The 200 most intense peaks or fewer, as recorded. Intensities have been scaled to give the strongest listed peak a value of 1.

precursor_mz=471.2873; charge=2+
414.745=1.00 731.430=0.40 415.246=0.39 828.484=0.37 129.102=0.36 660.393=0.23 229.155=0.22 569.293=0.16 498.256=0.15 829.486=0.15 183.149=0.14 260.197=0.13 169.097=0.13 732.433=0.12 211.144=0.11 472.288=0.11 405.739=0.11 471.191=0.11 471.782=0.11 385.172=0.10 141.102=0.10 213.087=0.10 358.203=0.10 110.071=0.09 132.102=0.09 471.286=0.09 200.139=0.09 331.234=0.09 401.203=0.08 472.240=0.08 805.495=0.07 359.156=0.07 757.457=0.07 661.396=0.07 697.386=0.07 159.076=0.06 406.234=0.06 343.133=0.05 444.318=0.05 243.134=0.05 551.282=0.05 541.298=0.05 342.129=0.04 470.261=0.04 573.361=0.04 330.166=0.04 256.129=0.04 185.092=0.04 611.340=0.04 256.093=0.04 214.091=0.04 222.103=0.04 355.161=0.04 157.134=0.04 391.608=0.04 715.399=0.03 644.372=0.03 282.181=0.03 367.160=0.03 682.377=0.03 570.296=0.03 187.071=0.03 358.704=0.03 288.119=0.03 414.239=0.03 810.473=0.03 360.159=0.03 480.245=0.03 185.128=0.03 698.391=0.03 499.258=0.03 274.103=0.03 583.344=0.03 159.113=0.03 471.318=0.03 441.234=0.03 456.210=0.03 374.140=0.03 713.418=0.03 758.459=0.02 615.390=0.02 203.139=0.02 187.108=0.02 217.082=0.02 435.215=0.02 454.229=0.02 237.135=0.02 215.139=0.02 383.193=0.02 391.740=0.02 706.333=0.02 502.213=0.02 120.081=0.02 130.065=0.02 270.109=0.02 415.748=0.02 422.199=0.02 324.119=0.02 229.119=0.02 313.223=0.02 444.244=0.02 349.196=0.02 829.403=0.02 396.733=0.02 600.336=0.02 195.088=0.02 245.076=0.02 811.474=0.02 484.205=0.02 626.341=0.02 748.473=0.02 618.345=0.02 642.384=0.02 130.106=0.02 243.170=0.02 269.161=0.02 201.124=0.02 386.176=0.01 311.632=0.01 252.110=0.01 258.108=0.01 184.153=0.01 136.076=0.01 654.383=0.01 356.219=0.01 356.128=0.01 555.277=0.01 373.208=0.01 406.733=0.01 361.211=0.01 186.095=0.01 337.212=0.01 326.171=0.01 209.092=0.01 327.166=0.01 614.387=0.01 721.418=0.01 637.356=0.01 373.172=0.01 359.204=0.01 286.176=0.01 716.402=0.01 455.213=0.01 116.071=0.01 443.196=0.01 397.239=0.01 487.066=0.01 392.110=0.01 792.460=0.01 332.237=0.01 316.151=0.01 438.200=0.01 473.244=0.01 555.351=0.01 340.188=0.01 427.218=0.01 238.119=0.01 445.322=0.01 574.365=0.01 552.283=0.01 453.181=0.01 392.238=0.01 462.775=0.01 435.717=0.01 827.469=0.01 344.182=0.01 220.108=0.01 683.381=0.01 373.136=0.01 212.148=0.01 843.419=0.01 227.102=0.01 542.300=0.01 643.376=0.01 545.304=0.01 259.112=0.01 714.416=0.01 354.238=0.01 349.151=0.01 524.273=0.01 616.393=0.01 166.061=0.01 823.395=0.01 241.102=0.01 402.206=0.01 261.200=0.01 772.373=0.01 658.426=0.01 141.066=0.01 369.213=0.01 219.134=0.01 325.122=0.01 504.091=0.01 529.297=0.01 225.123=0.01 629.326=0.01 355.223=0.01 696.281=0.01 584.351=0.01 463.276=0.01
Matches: {"LPASEIAKL": "near certain"}
Formula: C43H76N10O13; Error: +0.8 ppm; Backbone bonds with an ion: 8 of 8; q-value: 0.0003; From protein: Kelch-like protein 5 (KLHL5, Q96PQ7); Precursor neutral mass: 940.560 Da
Peak assignments: 414.745 = y8++ | 731.430 = y7 | 415.246 = y8++ isotope | 828.484 = y8 | 660.393 = y6 | 569.293 = PASEIA internal | 498.256 = b5 | 829.486 = y8 isotope | 183.149 = a2 | 260.197 = y2 | 169.097 = PA internal | 732.433 = y7 isotope | 211.144 = b2 | 405.739 = b8++ | 385.172 = PASE internal | 141.102 = PA-CO internal | 132.102 = y1 | 471.286 = p++ | 200.139 = AK internal | 331.234 = y3 | 401.203 = ASEI internal | 661.396 = y6 isotope | 159.076 = AS internal | 406.234 = y8-NH3++ | 444.318 = y4 | 243.134 = EI internal | 470.261 = a5 | 573.361 = y5 | 330.166 = SEI internal | 256.129 = PAS internal | 611.340 = b6 | 157.134 = IA-CO internal | 282.181 = b3 | 682.377 = b7 | 570.296 = PASEIA internal isotope | 288.119 = ASE internal | 810.473 = b8 | 480.245 = b5-H2O | 185.128 = IA internal | 499.258 = b5 isotope | 583.344 = a6 | 713.418 = y7-H2O | 217.082 = SE internal | 215.139 = EI-CO internal | 270.109 = ASE-H2O internal | 415.748 = y8++ 2nd isotope | 313.223 = y3-H2O | 396.733 = b8-H2O++ | 811.474 = b8 isotope | 642.384 = y6-H2O | 243.170 = y2-NH3 | 386.176 = PASE internal isotope | 184.153 = a2 isotope | 654.383 = a7 | 406.733 = y8-NH3++ isotope | 792.460 = b8-H2O | 332.237 = y3 isotope | 555.351 = y5-H2O | 238.119 = PAS-H2O internal | 445.322 = y4 isotope | 574.365 = y5 isotope | 462.775 = p-NH3++ | 683.381 = b7 isotope | 212.148 = b2 isotope | 714.416 = y7-H2O isotope | 402.206 = ASEI internal isotope | 261.200 = y2 isotope | 141.066 = AS-H2O internal | 369.213 = b4 | 225.123 = EI-H2O internal | 584.351 = a6 isotope | 463.276 = p-NH3++ isotope

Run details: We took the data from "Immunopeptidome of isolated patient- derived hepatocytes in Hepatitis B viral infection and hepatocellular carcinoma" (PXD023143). Sample origin: Homo sapiens. Experimental condition: extract: HLA-I bound peptides (immunoprecipitation). Proteolytic digestion was not part of the sample preparation. The spectra come from Orbitrap Fusion Lumos, and fragmentation was by HCD.